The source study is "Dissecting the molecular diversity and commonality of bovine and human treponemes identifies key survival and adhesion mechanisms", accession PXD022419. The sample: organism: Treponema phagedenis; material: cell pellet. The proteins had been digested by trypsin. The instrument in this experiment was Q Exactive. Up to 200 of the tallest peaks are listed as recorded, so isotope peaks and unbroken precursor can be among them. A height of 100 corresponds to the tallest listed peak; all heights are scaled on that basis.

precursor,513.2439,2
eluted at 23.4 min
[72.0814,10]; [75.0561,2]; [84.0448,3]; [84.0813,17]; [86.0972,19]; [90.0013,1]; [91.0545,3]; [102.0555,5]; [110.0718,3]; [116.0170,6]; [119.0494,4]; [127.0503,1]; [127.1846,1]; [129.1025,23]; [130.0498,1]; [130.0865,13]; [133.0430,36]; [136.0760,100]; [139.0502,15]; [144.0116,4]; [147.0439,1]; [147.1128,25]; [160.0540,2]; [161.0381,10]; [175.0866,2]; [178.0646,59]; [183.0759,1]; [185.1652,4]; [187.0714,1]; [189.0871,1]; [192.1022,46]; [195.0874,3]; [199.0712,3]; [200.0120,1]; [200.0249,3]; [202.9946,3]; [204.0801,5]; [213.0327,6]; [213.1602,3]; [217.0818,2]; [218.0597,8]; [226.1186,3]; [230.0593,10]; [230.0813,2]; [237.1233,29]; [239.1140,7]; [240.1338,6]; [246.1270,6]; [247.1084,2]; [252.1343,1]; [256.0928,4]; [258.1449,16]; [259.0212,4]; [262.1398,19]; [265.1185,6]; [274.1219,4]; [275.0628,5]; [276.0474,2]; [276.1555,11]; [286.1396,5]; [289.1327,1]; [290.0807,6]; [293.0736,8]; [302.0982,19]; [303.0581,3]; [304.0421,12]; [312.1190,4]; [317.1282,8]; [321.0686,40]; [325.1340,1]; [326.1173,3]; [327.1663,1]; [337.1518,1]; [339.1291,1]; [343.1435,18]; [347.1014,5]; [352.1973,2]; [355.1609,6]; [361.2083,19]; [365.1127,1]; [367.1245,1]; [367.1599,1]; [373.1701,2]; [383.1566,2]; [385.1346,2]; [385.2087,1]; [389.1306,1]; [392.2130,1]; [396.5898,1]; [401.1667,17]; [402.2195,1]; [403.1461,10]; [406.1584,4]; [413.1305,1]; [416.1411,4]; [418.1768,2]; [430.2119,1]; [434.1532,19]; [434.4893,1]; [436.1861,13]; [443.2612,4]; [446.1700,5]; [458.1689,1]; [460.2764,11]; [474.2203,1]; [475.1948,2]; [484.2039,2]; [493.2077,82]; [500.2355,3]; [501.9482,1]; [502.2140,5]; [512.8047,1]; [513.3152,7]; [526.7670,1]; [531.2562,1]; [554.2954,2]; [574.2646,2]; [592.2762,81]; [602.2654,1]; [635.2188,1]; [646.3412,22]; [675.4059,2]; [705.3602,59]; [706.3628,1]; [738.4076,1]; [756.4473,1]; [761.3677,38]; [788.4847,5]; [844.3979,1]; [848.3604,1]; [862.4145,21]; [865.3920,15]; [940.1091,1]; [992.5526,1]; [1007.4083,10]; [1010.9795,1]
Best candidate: YTDGEVVDK
Certainty: very high
Chemical formula: C44H68N10O18; Calculated mass: 1024.4713 Da; Precursor mass error: +1.9 ppm; Explained intensity: 34%; Backbone bonds with an ion: 7 of 8; From protein: Large ribosomal subunit protein uL15 (rplO, A0A0B7GXM8); Residues the ladder does not order: G4-E5
Ions assigned: {"72.0814": "immonium V", "84.0448": "immonium E-H2O", "84.0813": "immonium K-NH3", "102.0555": "immonium E", "129.1025": "y(1)-H2O", "130.0865": "y(1)-NH3", "136.0760": "immonium Y", "147.1128": "y(1)", "237.1233": "a(2)", "247.1084": "b(2)-H2O", "262.1398": "y(2)", "265.1185": "b(2)", "286.1396": "internal GEV", "302.0982": "internal DGE", "361.2083": "y(3)", "385.2087": "internal GEVV", "401.1667": "internal DGEV", "403.1461": "internal TDGE", "460.2764": "y(4)", "646.3412": "y(6)", "761.3677": "y(7)", "844.3979": "y(8)-H2O", "862.4145": "y(8)"}
Likely co-fragmented peptide: C(cam)C(cam)IVGC(cam)EK, charge 2, m/z 513.21; its peaks: y(2) 276.1555, b(2) 321.0686, b(3) 434.1532, y(3) 436.1861, y(4) 493.2077, y(5) 592.2762, y(6) 705.3602, y(7) 865.3920